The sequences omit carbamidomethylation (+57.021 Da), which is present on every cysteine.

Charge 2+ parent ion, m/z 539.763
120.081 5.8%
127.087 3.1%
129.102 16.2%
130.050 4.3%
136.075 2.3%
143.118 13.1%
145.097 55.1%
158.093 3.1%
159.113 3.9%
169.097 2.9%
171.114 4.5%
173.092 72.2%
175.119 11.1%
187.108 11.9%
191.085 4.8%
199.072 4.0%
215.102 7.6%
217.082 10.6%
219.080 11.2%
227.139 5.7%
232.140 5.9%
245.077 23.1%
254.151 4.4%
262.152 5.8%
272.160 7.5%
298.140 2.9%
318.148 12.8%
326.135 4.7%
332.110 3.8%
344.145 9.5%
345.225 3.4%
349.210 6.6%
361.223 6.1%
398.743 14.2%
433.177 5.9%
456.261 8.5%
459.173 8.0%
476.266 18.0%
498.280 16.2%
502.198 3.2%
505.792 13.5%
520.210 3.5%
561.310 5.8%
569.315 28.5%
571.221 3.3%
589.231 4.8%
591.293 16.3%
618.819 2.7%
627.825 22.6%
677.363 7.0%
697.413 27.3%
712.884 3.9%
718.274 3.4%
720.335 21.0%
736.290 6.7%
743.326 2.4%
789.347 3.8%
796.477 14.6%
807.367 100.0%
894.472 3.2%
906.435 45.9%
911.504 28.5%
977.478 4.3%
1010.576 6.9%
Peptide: TAVSEDMLGR
Conf.: 99%
Chemical formula: C43H75N13O17S
Theoretical neutral mass: 1077.5125 Da
Bond coverage: 9 of 9
Observed mass: 1077.511 Da
Residues whose order the peaks leave open: none
Labelled peaks: 807.367 = y7, 173.092 = b2, 145.097 = a2, 906.435 = y8, 245.077 = int ED, 720.335 = y6, 476.266 = y4, 591.293 = y5, 143.118 = int AV-CO, 187.108 = int VS, 175.119 = y1, 217.082 = int SE, 272.160 = b3, 232.140 = y2, 171.114 = int AV, 254.151 = b3-H2O, 977.478 = y9, 199.072 = int SE-H2O, 159.113 = int VS-CO, 332.110 = int SED, 345.225 = y3, 158.093 = y1-NH3, 169.097 = int VS-H2O

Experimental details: Digestion enzyme: trypsin. Spectra were acquired on Q Exactive HF.